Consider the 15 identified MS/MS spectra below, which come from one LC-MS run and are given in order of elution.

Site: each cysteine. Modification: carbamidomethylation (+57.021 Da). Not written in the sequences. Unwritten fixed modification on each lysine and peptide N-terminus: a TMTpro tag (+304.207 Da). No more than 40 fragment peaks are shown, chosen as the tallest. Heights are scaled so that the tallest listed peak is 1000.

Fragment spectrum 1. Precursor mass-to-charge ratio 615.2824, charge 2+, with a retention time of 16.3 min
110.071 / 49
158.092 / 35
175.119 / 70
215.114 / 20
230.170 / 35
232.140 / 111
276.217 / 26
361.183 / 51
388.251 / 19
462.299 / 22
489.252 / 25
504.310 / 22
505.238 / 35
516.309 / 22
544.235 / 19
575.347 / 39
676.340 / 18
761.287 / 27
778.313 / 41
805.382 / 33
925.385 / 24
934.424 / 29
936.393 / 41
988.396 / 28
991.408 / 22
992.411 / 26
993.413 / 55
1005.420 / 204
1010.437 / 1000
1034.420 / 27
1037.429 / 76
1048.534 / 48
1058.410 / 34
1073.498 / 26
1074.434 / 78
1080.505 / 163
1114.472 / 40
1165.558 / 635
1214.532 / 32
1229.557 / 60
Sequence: M[Oxidation]QCEEGR (prob. 90%)
Peaks accounted for: y1-NH3 (158.092), y1 (175.119), y2-NH3 (215.114), y2 (232.140), y3 (361.183), b2-CH4SO (516.309), b3-CH4SO (676.340), y6-NH3 (761.287), y6 (778.313), b4-CH4SO (805.382), b5-CH4SO (934.424), b6-H2O (1037.429), p (1229.557)

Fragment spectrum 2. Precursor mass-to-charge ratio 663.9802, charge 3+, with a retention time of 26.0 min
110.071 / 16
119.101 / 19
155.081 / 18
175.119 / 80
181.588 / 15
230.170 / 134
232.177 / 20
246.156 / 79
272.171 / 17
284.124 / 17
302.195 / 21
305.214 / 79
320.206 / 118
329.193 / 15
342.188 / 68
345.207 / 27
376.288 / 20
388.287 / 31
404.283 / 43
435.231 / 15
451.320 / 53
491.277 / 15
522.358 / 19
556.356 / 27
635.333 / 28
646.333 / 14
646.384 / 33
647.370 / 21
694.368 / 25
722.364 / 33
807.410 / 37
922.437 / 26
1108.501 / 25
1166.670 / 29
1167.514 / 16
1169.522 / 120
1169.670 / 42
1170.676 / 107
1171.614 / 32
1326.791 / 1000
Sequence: GESGSPGENGSPGPM[Oxidation]GPR (prob. 90%)
Peaks accounted for: y1 (175.119), y2 (272.171), intact tag (305.214), y3 (329.193), b2 (491.277), b4 (635.333), a5 (694.368), b5 (722.364), y9-CH4SO (807.410)

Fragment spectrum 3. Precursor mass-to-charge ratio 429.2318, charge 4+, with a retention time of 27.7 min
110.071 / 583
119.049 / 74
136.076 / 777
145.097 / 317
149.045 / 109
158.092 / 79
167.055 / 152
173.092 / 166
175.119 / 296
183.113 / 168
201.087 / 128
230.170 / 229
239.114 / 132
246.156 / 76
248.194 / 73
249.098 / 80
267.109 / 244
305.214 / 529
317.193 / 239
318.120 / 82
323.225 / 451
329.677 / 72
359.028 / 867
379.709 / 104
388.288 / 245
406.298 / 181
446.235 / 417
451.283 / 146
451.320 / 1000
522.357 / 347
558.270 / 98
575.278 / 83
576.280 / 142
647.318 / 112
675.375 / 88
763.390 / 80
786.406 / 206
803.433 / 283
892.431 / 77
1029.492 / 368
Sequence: HESQQDYAK (prob. 99%)
Peaks accounted for: imm. H (110.071), imm. Y (136.076), intact tag (305.214), b3^2 (329.677), y1 (451.320), y2 (522.357), b4 (786.406), b6 (1029.492)

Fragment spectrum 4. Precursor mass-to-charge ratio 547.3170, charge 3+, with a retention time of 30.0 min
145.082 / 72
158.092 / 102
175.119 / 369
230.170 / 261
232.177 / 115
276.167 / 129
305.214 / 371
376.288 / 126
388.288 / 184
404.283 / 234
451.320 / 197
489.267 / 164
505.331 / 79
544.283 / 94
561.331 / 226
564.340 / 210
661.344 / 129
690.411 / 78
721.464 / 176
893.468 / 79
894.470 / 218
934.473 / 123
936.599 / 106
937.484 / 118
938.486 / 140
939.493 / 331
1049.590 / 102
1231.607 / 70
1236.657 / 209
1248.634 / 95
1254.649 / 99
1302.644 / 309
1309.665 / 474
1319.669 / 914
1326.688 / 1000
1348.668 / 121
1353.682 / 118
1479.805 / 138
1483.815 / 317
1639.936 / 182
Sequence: VTANNDKNR (prob. 99%)
Peaks accounted for: y1-NH3 (158.092), y1 (175.119), intact tag (305.214), a1 (376.288), b1 (404.283), b2 (505.331), b4 (690.411), y3 (721.464), y8 (1236.657), p (1639.936)

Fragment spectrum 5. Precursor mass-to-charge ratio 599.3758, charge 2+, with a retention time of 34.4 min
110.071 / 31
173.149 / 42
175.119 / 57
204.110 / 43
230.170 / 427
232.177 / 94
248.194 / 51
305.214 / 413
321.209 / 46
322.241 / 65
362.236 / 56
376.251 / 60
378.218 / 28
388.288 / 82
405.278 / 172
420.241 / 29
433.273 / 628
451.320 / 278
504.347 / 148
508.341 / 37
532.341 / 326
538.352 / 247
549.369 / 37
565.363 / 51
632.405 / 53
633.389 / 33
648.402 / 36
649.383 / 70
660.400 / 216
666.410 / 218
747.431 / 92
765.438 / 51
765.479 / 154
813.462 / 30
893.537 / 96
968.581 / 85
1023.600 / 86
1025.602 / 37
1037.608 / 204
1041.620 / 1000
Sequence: GAVSAGK (prob. 90%)
Peaks accounted for: intact tag (305.214), b1 (362.236), a2 (405.278), b2 (433.273), y1 (451.320), a3 (504.347), y2 (508.341), b3 (532.341), y4-H2O (648.402), y4-NH3 (649.383), y4 (666.410), b6 (747.431), y5 (765.479)

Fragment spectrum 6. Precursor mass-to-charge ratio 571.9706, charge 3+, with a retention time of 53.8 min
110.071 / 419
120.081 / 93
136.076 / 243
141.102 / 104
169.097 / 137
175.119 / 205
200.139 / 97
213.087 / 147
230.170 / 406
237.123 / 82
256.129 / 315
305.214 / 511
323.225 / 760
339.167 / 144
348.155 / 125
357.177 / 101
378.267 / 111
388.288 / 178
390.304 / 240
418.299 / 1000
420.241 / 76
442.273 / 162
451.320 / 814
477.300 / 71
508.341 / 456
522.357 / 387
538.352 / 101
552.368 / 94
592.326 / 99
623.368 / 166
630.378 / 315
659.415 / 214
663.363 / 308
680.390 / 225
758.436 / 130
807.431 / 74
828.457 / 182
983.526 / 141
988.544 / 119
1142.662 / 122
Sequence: LPDQEM[Oxidation]GDGK (prob. 99%)
Peaks accounted for: intact tag (305.214), a1 (390.304), b1 (418.299), y1 (451.320), y2 (508.341), y3 (623.368), b3 (630.378), y4-NH3 (663.363), y4 (680.390), b4 (758.436)

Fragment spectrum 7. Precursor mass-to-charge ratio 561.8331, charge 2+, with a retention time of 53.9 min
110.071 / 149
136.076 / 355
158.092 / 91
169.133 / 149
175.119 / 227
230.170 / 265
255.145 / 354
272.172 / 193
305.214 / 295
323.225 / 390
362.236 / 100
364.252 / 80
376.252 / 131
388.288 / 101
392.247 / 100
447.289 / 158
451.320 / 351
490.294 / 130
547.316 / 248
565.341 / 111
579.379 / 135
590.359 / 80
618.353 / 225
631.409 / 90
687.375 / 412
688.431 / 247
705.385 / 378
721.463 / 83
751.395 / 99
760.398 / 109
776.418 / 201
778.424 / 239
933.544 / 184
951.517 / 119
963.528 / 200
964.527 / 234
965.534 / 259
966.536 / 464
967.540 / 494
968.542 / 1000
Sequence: AALAGYPR (prob. 99%)
Peaks accounted for: imm. Y (136.076), y1-NH3 (158.092), y1 (175.119), y2-NH3 (255.145), y2 (272.172), intact tag (305.214), b1 (376.252), b2 (447.289), b4 (631.409), b5 (688.431)

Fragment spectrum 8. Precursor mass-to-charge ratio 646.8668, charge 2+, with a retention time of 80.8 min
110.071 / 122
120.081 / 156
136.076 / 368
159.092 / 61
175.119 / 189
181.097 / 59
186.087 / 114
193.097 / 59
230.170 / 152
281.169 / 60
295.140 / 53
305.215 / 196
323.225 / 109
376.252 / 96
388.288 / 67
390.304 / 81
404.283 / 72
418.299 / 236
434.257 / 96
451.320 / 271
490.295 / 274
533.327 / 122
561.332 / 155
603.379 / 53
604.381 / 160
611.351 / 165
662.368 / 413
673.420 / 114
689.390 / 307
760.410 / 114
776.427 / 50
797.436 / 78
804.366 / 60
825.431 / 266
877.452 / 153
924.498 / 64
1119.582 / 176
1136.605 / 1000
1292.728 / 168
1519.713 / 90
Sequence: VEGWAALSR (prob. 90%)
Peaks accounted for: imm. W (159.092), y1 (175.119), intact tag (305.215), b1 (404.283), b2 (533.327), y7 (760.410), b4 (776.427), p (1292.728)

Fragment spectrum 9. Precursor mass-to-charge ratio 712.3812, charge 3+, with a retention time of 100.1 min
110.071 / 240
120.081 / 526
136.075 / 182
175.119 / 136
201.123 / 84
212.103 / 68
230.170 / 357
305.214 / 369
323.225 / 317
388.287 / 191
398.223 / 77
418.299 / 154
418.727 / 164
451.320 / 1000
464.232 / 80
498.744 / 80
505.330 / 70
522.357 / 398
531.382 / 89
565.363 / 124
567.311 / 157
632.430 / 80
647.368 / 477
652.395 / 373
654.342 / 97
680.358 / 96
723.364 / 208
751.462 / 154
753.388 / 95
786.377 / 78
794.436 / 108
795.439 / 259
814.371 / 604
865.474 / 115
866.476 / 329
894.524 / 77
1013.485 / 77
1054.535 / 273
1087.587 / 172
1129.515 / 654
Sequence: FDSCLSDLAAVSNK (prob. 99%)
Peaks accounted for: imm. F (120.081), LS internal (201.123), intact tag (305.214), y1 (451.320), y2 (565.363), b2 (567.311), y3 (652.395), b3 (654.342), y4 (751.462), a4 (786.377), b4 (814.371), b7 (1129.515)

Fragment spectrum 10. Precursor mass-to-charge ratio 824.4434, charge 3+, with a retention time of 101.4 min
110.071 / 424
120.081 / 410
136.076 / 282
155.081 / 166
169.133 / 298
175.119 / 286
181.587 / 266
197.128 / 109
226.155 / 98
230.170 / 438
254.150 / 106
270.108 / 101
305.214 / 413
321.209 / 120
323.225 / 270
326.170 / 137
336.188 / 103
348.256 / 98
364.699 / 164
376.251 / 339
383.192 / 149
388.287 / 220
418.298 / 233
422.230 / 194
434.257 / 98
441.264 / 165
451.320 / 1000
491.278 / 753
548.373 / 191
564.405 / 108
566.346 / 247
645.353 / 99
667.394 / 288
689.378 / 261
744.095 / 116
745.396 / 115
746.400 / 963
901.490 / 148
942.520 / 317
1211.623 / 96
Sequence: ADPTGPVEGTVIESFTDK (prob. 99%)
Peaks accounted for: imm. F (120.081), GP internal (155.081), PV-CO internal (169.133), PV internal (197.128), GPV internal (254.150), intact tag (305.214), PVE internal (326.170), a1 (348.256), b1 (376.251), GPVE internal (383.192), y1 (451.320), b2 (491.278), y2 (566.346), y3 (667.394), b4 (689.378), b5 (746.400), y5 (901.490), b7 (942.520), b10-H2O (1211.623)

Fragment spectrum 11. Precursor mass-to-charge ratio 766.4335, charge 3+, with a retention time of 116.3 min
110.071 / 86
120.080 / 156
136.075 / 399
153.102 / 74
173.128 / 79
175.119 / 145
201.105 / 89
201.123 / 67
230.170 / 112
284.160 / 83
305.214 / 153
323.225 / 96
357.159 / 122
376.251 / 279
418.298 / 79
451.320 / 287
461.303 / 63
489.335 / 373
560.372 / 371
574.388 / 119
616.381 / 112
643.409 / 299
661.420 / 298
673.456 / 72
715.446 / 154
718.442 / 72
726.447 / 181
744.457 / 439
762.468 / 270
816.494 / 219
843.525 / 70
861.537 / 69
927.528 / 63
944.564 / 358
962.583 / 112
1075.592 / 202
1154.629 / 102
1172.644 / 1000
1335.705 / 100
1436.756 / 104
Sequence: AIATTVTYPMQTVQSILR (prob. 99%)
Peaks accounted for: imm. Y (136.075), TV-CO internal (173.128), y1 (175.119), TV internal (201.123), intact tag (305.214), PMQ internal (357.159), b1 (376.251), b2 (489.335), b3 (560.372), y5 (616.381), b4-H2O (643.409), b4 (661.420), y6 (715.446), b5-H2O (744.457), b5 (762.468), y7 (816.494), b6-H2O (843.525), b6 (861.537), y8-NH3 (927.528), b7 (962.583), y9 (1075.592), y10-H2O (1154.629), y10 (1172.644), y11 (1335.705), y12 (1436.756)

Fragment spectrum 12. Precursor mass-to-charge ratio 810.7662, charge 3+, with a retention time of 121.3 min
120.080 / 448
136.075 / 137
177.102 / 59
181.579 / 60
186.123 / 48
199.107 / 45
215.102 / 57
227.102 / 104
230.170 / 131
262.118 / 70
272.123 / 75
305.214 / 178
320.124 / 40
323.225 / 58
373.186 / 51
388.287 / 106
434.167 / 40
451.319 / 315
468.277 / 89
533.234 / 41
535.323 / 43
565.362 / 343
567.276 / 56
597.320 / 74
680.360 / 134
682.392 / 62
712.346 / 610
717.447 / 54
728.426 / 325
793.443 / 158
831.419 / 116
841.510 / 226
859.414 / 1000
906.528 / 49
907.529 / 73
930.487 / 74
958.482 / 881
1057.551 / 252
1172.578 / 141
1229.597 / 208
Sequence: YEDFVVDGFNVLYNK (prob. 99%)
Peaks accounted for: imm. F (120.080), imm. Y (136.075), VD internal (215.102), FN internal (262.118), VDG internal (272.123), intact tag (305.214), DGF internal (320.124), DGFN internal (434.167), y1 (451.319), b1 (468.277), y2 (565.362), b2 (597.320), b3 (712.346), y3 (728.426), a4 (831.419), y4 (841.510), b4 (859.414), a5 (930.487), b5 (958.482), b6 (1057.551), b7 (1172.578), b8 (1229.597)

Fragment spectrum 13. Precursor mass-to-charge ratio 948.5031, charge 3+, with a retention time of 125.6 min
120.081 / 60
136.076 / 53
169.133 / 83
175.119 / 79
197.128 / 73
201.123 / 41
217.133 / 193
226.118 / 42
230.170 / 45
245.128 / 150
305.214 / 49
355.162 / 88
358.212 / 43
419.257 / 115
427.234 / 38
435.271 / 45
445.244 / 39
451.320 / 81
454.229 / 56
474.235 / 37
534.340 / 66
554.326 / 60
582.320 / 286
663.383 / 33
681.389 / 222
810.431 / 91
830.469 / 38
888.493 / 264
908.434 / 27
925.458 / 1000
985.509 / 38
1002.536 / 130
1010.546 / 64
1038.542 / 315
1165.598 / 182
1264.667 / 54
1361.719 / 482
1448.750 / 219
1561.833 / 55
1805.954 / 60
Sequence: NYVEDIPFLSPVYNPQEVFIR (prob. 99%)
Peaks accounted for: imm. F (120.081), imm. Y (136.076), PV-CO internal (169.133), y1 (175.119), PV internal (197.128), LS internal (201.123), PF-CO internal (217.133), PQ internal (226.118), PF internal (245.128), intact tag (305.214), PQE internal (355.162), IPF internal (358.212), b1 (419.257), y3 (435.271), PFLS internal (445.244), PQEV internal (454.229), PVYN internal (474.235), y4 (534.340), a2 (554.326), b2 (582.320), y5 (663.383), b3 (681.389), b4 (810.431), y7 (888.493), b5-NH3 (908.434), b5 (925.458), y8-NH3 (985.509), y8 (1002.536), a6 (1010.546), b6 (1038.542), y9 (1165.598), y10 (1264.667), y11 (1361.719), y12 (1448.750), y13 (1561.833), y15 (1805.954)

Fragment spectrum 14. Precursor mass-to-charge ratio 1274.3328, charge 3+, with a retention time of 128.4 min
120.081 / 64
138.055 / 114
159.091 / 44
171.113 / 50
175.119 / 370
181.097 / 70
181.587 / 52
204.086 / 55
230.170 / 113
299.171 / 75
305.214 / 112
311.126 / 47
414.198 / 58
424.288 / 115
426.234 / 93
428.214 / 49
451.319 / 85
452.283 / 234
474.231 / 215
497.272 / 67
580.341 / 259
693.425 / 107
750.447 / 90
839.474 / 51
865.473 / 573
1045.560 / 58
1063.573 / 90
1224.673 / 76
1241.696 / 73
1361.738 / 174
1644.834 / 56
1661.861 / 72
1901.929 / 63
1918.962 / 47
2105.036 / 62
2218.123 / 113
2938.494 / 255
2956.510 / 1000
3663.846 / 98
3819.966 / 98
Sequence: FQLGDPTLNALEIWGAEYQESNALLLRPSDR (prob. 90%)
Peaks accounted for: imm. F (120.081), imm. W (159.091), LG internal (171.113), y1 (175.119), QLG internal (299.171), intact tag (305.214), QLGD internal (414.198), a1 (424.288), PTLN internal (426.234), NALE internal (428.214), b1 (452.283), y4 (474.231), PTLNA internal (497.272), b2 (580.341), b3 (693.425), b4 (750.447), y7-NH3 (839.474), b5 (865.473), b7-H2O (1045.560), b7 (1063.573), y11-NH3 (1224.673), y11 (1241.696), b10 (1361.738), y14-NH3 (1644.834), y14 (1661.861), y17-NH3 (1901.929), y17 (1918.962), y18 (2105.036), y19 (2218.123), y26-H2O (2938.494), y26 (2956.510)

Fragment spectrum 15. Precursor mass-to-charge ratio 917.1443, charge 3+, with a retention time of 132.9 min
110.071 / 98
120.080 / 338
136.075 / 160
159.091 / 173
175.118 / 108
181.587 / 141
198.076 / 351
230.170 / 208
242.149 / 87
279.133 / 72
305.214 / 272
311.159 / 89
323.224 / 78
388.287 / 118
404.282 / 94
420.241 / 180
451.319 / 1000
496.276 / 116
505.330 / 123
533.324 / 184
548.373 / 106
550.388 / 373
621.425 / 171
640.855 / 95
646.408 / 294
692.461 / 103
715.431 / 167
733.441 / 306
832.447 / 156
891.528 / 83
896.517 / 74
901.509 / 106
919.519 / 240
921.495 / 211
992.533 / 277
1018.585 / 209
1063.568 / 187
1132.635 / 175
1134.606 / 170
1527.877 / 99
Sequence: DILSWVNFMNSMAEDAAVK (prob. 99%)
Peaks accounted for: imm. F (120.080), imm. W (159.091), AAV internal (242.149), intact tag (305.214), b1 (420.241), y1 (451.319), a2 (505.330), b2 (533.324), y2 (550.388), y3 (621.425), b3 (646.408), y4 (692.461), b4-H2O (715.431), b4 (733.441), a5 (891.528), b5-H2O (901.509), b5 (919.519), b6 (1018.585), b7 (1132.635)

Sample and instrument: Taxonomy: Mus musculus. Experimental condition: material: chondrocytes; extract: total protein (unenriched); fraction: 08. The sample was digested using trypsin. Instrument | Orbitrap Fusion Lumos.